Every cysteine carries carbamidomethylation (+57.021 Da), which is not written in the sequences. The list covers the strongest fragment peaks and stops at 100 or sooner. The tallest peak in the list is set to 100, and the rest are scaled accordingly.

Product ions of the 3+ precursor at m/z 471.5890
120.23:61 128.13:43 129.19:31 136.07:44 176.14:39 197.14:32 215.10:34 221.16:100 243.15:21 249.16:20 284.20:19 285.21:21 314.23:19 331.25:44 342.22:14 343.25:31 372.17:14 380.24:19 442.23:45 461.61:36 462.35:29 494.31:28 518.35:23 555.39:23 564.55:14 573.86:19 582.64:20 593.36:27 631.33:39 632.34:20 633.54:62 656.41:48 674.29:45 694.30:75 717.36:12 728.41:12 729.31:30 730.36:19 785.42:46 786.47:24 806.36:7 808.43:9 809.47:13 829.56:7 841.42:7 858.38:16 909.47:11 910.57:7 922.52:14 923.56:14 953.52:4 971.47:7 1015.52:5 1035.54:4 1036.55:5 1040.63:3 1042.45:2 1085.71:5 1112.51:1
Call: FTELHETLVAPR - almost certain
PTMs: none | Precursor mass error: -0.6 ppm | Explained intensity: 42% | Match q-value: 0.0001 | Protein: Myogenesis-regulating glycosidase (myorg, A0AC58IAA0) | Position in protein: 577-588 | Observed mass: 1411.745 Da | Stretches of unproven order: A10-R12
Peak annotations: y3 +APR at 343.25, y4 +V at 442.23, y5 +L at 555.39, y6 +T at 656.41, y7 +E at 785.42, y8 +H at 922.52, y8++ at 461.61, y9 +L at 1035.54, y9++ at 518.35, y10++ +E at 582.64, y11++ +T at 633.54, b2 +FT at 249.16, b7 at 858.38, b8 +L at 971.47, y10-H2O++ at 573.86, b8-H2O at 953.52, a2 at 221.16, imm(F) at 120.23, y7 M+1 at 786.47

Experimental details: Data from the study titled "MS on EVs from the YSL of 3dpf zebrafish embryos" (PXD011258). Organism(s): Danio rerio. Sample details: material: extracellular vesicles. The digest was prepared with trypsin. The measurements used LTQ Orbitrap as the mass spectrometer and HCD for fragmentation. The fragment scans are low resolution (about ±0.5 m/z).